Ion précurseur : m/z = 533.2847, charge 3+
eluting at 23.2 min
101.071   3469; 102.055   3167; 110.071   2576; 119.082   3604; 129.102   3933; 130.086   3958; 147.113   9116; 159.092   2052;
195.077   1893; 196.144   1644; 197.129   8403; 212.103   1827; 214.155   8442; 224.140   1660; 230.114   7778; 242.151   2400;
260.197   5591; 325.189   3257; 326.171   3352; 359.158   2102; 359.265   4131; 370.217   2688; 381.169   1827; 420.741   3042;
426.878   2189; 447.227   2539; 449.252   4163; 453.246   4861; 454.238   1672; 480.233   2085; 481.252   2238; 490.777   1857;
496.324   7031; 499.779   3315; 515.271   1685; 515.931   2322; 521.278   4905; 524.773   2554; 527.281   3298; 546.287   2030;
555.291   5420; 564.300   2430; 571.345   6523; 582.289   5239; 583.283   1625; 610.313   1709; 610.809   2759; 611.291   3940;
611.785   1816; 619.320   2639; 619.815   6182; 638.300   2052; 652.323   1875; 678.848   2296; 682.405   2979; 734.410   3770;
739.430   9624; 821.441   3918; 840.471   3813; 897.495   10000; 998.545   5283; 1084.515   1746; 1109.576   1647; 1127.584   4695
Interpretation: QLTQETGTGWHVIK
Conf.: confident
Calculated mass: 1596.8260 Da
Intensity explained: 73%
Protein match: Succinate--CoA ligase [ADP-forming] subunit beta (sucC, F0RFX9)
Protein positions: 37-50
Protein's organism: Cellulophaga lytica
What each peak is: 101.071 = a_1 | 102.055 = imm(E) | 110.071 = imm(H) | 129.102 = y_1-H2O | 130.086 = y_1-NH3 | 147.113 = y_1 | 159.092 = imm(W) | 212.103 = internal TQ-H2O | 214.155 = a_2 | 224.140 = b_2-H2O | 230.114 = internal TQ | 242.151 = b_2 | 260.197 = y_2 | 325.189 = b_3-H2O | 326.171 = b_3-NH3 | 359.158 = internal TQE | 359.265 = y_3 | 370.217 = y_6^2 | 381.169 = internal GWH | 420.741 = y_7^2 | 449.252 = y_8^2 | 453.246 = b_4-H2O | 480.233 = internal GWHV | 496.324 = y_4 | 499.779 = y_9^2 | 527.281 = p-H2O^3 | 555.291 = y_10-H2O^2 | 564.300 = y_10^2 | 582.289 = b_5-H2O | 611.291 = b_11-H2O^2 | 611.785 = b_11-NH3^2 | 619.320 = y_11-H2O^2 | 619.815 = y_11-NH3^2 | 678.848 = y_12^2 | 682.405 = y_5 | 739.430 = y_6 | 840.471 = y_7 | 897.495 = y_8 | 998.545 = y_9 | 1084.515 = b_10-H2O | 1109.576 = y_10-H2O | 1127.584 = y_10

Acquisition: The study covers Cellulophaga lytica and Pseudosulfitobacter pseudonitzschiae. Cells harvested from RMAR agar plates, lysed in SDS/DTT buffer by sonication, digested using protein aggregation capture on microparticles; nano-LC (nLC1000) Orbitrap Exploris 480 data-dependent MS/MS, label-free quantification with MaxQuant. The digest was prepared with trypsin. Which instrument and fragmentation? Orbitrap Exploris 480 and HCD.